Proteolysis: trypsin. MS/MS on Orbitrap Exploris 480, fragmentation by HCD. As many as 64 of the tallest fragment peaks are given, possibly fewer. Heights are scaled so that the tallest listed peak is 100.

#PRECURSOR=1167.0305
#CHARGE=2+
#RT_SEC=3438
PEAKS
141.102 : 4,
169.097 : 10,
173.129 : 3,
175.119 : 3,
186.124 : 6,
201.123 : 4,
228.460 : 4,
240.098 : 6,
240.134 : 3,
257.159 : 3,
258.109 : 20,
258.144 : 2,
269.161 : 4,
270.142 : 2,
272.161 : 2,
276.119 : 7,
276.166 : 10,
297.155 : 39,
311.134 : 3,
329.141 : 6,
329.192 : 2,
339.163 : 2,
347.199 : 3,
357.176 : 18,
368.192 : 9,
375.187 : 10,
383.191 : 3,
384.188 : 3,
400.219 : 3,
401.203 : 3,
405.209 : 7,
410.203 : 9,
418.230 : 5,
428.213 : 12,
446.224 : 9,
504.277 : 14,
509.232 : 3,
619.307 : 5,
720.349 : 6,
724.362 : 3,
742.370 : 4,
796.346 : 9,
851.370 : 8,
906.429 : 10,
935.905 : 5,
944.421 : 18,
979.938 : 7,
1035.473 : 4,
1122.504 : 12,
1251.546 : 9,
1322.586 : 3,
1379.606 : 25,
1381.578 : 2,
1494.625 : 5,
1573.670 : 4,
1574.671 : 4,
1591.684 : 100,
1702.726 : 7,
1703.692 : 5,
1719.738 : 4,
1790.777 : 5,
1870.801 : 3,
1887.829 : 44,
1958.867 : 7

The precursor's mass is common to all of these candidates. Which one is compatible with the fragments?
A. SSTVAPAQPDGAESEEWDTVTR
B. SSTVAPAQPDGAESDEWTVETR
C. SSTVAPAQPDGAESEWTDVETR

C = SSTVAPAQPDGAESEWTDVETR.

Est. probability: 0.99
Fragment assignments: [(1591.684, "y14"), (1887.829, "y17"), (297.155, "int. PAQ"), (1379.606, "y12"), (258.109, "b3-H2O"), (944.421, "y17^2"), (357.176, "b4-H2O"), (504.277, "y4"), (428.213, "b5-H2O"), (1122.504, "y9"), (375.187, "b4"), (169.097, "int. AP"), (276.166, "y2"), (906.429, "y7"), (796.346, "y14^2"), (1251.546, "y10"), (446.224, "b5"), (368.192, "int. APAQ"), (851.370, "y15-H2O^2"), (1958.867, "y18"), (405.209, "y3"), (1702.726, "y15-NH3"), (979.938, "y18^2"), (276.119, "b3"), (720.349, "y6"), (935.905, "y17-NH3^2"), (619.307, "y5"), (418.230, "a5"), (1790.777, "y16"), (1494.625, "y13"), (742.370, "b8"), (1574.671, "y14-NH3"), (1719.738, "y15"), (141.102, "int. AP-CO"), (1573.670, "y14-H2O"), (1035.473, "y8"), (201.123, "int. TV"), (1322.586, "y11"), (175.119, "y1"), (240.134, "int. APA"), (724.362, "b8-H2O"), (509.232, "int. PAQPD"), (1870.801, "y17-NH3"), (173.129, "int. TV-CO"), (272.161, "int. TVA")]